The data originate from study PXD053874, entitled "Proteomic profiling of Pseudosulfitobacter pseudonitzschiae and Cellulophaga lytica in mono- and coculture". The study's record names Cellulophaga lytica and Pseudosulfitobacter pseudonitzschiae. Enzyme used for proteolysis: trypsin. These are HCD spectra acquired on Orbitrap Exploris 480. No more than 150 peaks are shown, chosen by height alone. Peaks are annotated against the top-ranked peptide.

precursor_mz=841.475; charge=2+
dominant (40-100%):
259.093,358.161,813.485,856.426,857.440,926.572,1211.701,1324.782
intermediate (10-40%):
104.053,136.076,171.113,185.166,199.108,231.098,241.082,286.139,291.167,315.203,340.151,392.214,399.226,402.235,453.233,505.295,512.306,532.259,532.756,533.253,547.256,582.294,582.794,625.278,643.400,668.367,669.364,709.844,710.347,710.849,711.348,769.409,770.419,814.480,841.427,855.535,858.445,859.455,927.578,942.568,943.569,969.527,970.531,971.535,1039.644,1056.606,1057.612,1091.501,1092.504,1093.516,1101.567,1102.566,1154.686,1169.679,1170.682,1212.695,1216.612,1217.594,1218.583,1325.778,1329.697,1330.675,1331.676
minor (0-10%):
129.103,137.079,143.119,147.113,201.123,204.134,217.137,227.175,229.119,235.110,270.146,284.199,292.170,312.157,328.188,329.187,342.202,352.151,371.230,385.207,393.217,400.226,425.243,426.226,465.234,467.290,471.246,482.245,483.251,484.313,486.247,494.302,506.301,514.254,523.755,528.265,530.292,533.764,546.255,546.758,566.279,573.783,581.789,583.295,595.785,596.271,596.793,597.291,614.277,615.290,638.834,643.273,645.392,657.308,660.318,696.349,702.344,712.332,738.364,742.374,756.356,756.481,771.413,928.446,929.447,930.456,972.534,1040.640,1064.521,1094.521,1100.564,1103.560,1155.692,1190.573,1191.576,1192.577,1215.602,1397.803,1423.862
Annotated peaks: 147.113 y_1 +K, 315.203 y_3 +PA, 402.235 y_4 +S, 530.292 y_5 +Q, 813.485 y_8 +GLL, 926.572 y_9 +I, 1039.644 y_10 +I, 1154.686 y_11 +D, 1211.701 y_12 +G, 1324.782 y_13 +I, 1423.862 y_14 +V, 259.093 b_2 +EE, 358.161 b_3 +V, 471.246 b_4 +I, 528.265 b_5 +G, 129.103 y_1-18, 201.123 y_2-17, 385.207 y_4-17, 241.082 b_2-18, 340.151 b_3-18, 453.233 b_4-18, 625.278 b_6-18, 738.364 b_7-18, 231.098 a_2, 284.199 int. IIG, 286.139 int. IGD, 342.202 int. EVI, 399.226 int. EVIG, 400.226 int. EVIG M+1, 927.578 y_9 M+1, 1040.640 y_10 M+1, 1155.692 y_11 M+1, 1212.695 y_12 M+1, 1325.778 y_13 M+1
Candidate: EEVIGDIIGLLQSPAK - 99%
Modifications: none | Matched intensity: 36% | Backbone bonds with an ion: 11 of 15 | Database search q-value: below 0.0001 | From protein: Large ribosomal subunit protein uL10 (rplJ, F0RA32) | Position in protein: 133-148 | Organism: Cellulophaga lytica | Precursor neutral mass: 1680.935 Da | Residues the ladder does not order: G9-L11, P14-A15
Likely also present: TPANTEKDAYVLDMISTYLTSGK (3+), giving 199.108 b_2, 204.134 y_2, 270.146 b_3, 291.167 y_3, 392.214 y_4, 614.277 b_6, 668.367 y_6, 742.374 b_7, 769.409 y_7, 969.527 y_9, 1091.501 b_10, 1100.564 y_10, 1190.573 b_11, 1215.602 y_11